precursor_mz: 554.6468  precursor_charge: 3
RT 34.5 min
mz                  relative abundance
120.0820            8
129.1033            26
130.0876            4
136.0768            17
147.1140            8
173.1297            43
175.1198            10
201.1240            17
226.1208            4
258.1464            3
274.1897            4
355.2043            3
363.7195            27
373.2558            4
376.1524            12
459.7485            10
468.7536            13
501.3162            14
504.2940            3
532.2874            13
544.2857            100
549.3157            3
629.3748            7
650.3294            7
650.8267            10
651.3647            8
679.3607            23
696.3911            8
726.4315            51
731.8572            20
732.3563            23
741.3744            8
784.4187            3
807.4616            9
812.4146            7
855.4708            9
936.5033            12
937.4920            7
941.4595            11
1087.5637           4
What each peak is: 175.1198: y1 +R, 274.1897: y2 +V, 373.2558: y3 +V, 501.3162: y4 +Q, 629.3748: y5 +Q, 726.4315: y6 +P, 363.7195: y6++, 855.4708: y7 +E, 532.2874: b4, 679.3607: b5 +F, 807.4616: b6 +K, 936.5033: b7 +E, 468.7536: b7++, 355.2043: y6-NH3++, 459.7485: b7-H2O++, 504.2940: a4, 651.3647: a5, 120.0820: immonium F
Putative IDs:
1) REFVFKEPQQVVR (0.99)
Modified residues: none
Formula: C76H120N22O20
Bonds covered: 9 of 12
Observed mass: 1660.919 Da
Order not fixed by the main ion series: R1-V4

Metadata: The sample was obtained from Homo sapiens. Fragmentation was carried out by HCD.